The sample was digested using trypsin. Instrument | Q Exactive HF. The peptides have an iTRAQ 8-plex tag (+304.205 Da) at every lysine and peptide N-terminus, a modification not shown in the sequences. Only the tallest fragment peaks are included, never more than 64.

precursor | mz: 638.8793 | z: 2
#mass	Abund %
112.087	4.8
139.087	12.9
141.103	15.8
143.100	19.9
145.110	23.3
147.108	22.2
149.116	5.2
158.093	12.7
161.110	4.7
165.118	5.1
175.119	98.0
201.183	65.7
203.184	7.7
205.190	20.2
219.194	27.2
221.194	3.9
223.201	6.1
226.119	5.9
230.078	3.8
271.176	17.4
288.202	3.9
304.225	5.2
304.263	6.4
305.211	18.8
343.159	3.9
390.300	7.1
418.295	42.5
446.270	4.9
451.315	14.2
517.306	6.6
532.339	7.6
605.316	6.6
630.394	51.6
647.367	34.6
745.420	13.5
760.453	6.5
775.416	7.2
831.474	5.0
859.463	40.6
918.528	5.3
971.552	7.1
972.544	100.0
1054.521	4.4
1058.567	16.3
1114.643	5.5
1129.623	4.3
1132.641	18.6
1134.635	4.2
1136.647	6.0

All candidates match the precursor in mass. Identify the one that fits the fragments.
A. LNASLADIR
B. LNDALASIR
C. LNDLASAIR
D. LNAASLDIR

The answer is C. Matching the b and y ions to the spectrum gives 6 for A, 10 for B, 12 for C and 6 for D.

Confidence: 0.99
Assigned peaks:
175.119: y1
630.394: y6
418.295: b1
859.463: y8
647.367: b3
305.211: whole tag
271.176: y2-NH3
745.420: y7
158.093: y1-NH3
532.339: b2
971.552: b7-H2O
390.300: a1
517.306: y5
760.453: b4
918.528: b6
446.270: y4
112.087: immonium R-NH3
343.159: internal NDL
288.202: y2
230.078: internal ND